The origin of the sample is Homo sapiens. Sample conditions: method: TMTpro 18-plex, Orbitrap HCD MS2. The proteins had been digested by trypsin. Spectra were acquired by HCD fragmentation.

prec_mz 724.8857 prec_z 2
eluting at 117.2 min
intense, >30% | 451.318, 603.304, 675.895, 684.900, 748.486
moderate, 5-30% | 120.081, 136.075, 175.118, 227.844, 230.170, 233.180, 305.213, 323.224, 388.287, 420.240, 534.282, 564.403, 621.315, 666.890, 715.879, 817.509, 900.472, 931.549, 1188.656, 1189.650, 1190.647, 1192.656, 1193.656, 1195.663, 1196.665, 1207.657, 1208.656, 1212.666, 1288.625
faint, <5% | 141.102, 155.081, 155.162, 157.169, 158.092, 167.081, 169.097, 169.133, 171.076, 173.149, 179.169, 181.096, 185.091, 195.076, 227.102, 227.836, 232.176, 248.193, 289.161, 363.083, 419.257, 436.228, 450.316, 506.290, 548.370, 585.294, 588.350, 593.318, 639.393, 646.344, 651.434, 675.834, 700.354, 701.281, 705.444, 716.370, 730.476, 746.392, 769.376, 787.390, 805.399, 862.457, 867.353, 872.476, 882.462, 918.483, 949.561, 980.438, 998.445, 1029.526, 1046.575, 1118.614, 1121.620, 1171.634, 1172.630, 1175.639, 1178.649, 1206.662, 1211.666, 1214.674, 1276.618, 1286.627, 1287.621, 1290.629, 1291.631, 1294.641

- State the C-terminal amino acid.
  K, that is, lysine.

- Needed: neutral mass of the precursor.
  1447.757 Da; that is (m/z − 1.00728) times 2.

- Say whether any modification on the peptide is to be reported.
  Yes, namely a TMTpro tag on the N-terminus, phosphorylation on S3 and a TMTpro tag on K7.

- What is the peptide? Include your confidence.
  [+304.2071]-DNS[+79.9663]PSLK[+304.2071], high, 99%

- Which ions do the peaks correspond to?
  167.081: int(PS-H2O), 185.091: int(PS), 305.213: intact tag, 420.240: b1, 451.318: y1, 506.290: a2, 534.282: b2, 564.403: y2, 603.304: b3-H3PO4, 651.434: y3, 675.895: prec-H3PO4^2, 700.354: b4-H3PO4, 701.281: b3, 715.879: prec-H2O^2, 716.370: prec-NH3^2, 730.476: y4-H2O, 748.486: y4, 787.390: b5-H3PO4, 817.509: y5-H3PO4, 867.353: b5-H2O, 900.472: b6-H3PO4, 931.549: y6-H3PO4, 980.438: b6-H2O, 998.445: b6, 1029.526: y6

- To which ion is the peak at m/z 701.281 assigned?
  m/z 701.281: b3, the first 3 residues (DNS), charge 1+.

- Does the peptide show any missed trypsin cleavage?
  No missed cleavages.

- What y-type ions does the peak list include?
  y1, y2, y3, y4 and y6.

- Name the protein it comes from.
  C-Maf-inducing protein (CMIP, Q8IY22), residues 347 to 353.